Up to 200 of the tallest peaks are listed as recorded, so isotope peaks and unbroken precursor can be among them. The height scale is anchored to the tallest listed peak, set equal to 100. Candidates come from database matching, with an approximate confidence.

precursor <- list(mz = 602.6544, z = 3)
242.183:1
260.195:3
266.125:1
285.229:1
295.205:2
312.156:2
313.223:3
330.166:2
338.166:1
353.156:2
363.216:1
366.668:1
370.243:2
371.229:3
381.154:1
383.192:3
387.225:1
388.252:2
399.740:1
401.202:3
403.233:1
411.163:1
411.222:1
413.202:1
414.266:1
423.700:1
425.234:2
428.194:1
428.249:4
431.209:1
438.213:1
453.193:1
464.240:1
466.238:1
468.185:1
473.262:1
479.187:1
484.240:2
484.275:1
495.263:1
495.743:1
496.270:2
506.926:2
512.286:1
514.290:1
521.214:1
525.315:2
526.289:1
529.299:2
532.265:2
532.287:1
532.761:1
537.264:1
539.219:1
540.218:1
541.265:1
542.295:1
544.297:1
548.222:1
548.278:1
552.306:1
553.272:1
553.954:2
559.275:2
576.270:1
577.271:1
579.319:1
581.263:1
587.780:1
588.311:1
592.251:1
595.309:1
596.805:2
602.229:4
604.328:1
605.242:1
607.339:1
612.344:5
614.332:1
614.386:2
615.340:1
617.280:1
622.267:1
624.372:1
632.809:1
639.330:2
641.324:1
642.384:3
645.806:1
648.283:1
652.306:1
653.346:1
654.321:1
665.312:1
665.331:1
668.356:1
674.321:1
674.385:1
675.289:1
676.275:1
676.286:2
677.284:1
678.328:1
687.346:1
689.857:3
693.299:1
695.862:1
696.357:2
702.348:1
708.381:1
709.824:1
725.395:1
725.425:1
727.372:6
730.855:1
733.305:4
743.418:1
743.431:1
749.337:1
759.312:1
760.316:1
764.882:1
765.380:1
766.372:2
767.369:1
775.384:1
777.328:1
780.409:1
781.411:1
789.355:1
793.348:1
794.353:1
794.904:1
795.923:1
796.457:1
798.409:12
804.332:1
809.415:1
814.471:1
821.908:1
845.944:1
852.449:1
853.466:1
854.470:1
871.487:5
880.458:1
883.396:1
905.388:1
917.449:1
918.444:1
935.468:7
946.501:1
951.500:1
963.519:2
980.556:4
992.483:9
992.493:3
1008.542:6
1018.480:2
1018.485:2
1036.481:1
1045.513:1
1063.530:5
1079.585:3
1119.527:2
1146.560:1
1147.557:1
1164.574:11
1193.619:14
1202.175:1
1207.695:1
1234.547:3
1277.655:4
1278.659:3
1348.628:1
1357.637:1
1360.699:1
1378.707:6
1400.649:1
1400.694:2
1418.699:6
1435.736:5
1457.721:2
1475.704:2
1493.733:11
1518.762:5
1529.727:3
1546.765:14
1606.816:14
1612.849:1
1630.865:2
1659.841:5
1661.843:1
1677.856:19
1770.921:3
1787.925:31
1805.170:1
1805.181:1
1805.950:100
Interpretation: KAIDTITAGHADSHQLK
Chance of being right: 99%
PTMs: none
Molecular formula: C77H128N24O26
Precursor error: -1.0 ppm
Share of listed intensity explained: 64%
Backbone bonds with an ion: 16 of 16
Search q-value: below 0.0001
Protein match: Amino acid transporter (CCNA_00435, A0A0H3C3Q5)
Residues: 15-31
Taxon: Caulobacter vibrioides
Observed mass: 1804.941 Da
Residues the ladder does not order: none
Peaks accounted for:
precursor: 1805.950
y16: 1677.856
b15: 1546.765
y15: 1606.816
y7: 798.409
y11: 1164.574
y14: 1493.733
y8: 935.468
y13: 1378.707
b10: 1008.542
y6: 727.372
b14: 1418.699
y5: 612.344
b16: 1659.841
y10: 1063.530
a15: 1518.762
b9: 871.487
y12: 1277.655
b4: 428.249
a10: 980.556
int. AIDT: 401.202
b15-NH3: 1529.727
y3-NH3: 371.229
y13++: 689.857
y9: 992.493
b6: 642.384
y12 13C: 1278.659
b11: 1079.585
y2: 260.195
b3: 313.223
y12++: 639.330
y3-H2O: 370.243
int. IDT: 330.166
y3: 388.252
int. IDT-H2O: 312.156
b10-NH3++: 496.270
y4: 525.315
b5: 529.299
y10++: 532.265
a6: 614.386
b14-H2O: 1400.694
y14-H2O: 1475.704
int. SHQ: 353.156
b6-H2O: 624.372
b7: 743.431
b9-H2O: 853.466
y13-H2O: 1360.699
b8: 814.471
y11-H2O: 1146.560
y11-H2O 13C: 1147.557
int. DSHQ: 468.185
y10-H2O: 1045.513
b16-NH3++: 821.908
y7-H2O: 780.409
int. HADS: 411.163
int. HQ: 266.125
b4-NH3: 411.222
b9-H2O 13C: 854.470
b13++: 641.324
y7-H2O 13C: 781.411
y8-NH3: 918.444
b7-H2O: 725.425
y15-H2O++: 794.904
int. SHQL: 466.238
y8-H2O: 917.449
b15-NH3++: 765.380
a3: 285.229
b7-H2O++: 363.216
b8-H2O: 796.457
b13-NH3++: 632.809
b15-H2O++: 764.882
int. GHAD: 381.154
int. TITA: 387.225

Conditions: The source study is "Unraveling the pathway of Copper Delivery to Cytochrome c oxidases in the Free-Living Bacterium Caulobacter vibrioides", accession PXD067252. The sample material stems from Caulobacter vibrioides NA1000. Sample details: strain: NA1000; material: whole cells. Proteolysis was carried out with trypsin. Instrument: timsTOF Pro.